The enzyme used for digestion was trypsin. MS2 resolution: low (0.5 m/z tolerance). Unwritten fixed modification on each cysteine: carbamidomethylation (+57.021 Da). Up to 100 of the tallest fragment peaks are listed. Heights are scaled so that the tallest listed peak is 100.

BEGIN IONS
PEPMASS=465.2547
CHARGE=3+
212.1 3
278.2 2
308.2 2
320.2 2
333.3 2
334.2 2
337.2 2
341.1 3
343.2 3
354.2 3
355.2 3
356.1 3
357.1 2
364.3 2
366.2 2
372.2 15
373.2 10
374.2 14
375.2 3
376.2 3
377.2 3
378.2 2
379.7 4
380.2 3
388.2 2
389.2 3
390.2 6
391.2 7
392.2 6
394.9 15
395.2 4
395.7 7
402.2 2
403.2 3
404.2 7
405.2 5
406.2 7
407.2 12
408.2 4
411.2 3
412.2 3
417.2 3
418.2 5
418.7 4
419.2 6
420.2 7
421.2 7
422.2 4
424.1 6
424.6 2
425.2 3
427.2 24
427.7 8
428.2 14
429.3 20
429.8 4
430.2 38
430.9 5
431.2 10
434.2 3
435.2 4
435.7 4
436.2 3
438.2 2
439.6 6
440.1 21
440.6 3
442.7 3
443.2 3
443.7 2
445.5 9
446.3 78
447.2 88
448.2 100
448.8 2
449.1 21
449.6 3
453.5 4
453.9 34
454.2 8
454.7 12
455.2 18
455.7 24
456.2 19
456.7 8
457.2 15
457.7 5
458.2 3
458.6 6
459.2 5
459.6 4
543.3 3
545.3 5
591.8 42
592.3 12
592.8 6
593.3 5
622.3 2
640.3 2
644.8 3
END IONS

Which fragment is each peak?
y4+ 448.2; y5+ +P 545.3; y8++ +VGR 429.3; y11++ +PDI 591.8; b2+ +NP 212.1; b4+ +PD 424.1; b4-NH3+ 407.2; b4-NH3+ M+1 408.2

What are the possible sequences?
NPPDIVGRPSSVR 98%

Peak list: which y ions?
y4, y5, y8 and y11.

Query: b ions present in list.
b2 and b4.

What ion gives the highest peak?
It is y4+ at m/z 448.2: the last 4 residues (SSVR), charge 1+.